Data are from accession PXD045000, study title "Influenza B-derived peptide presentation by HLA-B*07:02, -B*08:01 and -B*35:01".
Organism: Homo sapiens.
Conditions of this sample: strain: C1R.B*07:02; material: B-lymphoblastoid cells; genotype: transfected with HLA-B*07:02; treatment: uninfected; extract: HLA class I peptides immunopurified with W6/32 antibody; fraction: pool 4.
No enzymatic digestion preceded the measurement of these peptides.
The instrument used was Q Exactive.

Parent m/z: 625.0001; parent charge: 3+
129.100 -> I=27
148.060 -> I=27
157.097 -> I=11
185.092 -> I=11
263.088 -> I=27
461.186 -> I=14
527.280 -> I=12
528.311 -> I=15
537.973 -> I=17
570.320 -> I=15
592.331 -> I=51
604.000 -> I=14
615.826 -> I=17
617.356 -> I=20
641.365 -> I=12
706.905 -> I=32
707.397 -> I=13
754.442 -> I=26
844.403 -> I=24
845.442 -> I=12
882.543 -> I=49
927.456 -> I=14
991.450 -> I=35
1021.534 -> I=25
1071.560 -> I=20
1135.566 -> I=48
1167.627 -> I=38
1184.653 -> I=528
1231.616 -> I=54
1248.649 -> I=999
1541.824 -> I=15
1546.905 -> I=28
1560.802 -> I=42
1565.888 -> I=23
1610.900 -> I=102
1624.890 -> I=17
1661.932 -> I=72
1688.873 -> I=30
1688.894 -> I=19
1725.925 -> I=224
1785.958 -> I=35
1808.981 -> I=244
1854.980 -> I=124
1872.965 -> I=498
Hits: {"SPKKEALKM[+15.9949]LRNPTDE": 0.99}
Modified residues: oxidation on M9
Formula: C79H137N23O27S
Theoretical neutral mass: 1871.9775 Da
Share of listed intensity explained: 22%
Backbone bonds with an ion: 10 of 15
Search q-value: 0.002
Source protein: Sodium/myo-inositol cotransporter (SLC5A3, P53794)
Residues: 242-257
Order not fixed by the main ion series: K4-E5, M9-N12, P13-T14
Annotation:
148.060 y1
263.088 y2
461.186 y4
991.450 y8
1560.802 y13
1688.894 y14
1785.958 y15
185.092 b2
157.097 b3^2
570.320 b5
641.365 b6
754.442 b7
882.543 b8
706.905 b12^2
1610.900 b14
1725.925 b15
927.456 y8-CH4SO
1624.890 y14-CH4SO
1546.905 b14-CH4SO
1661.932 b15-CH4SO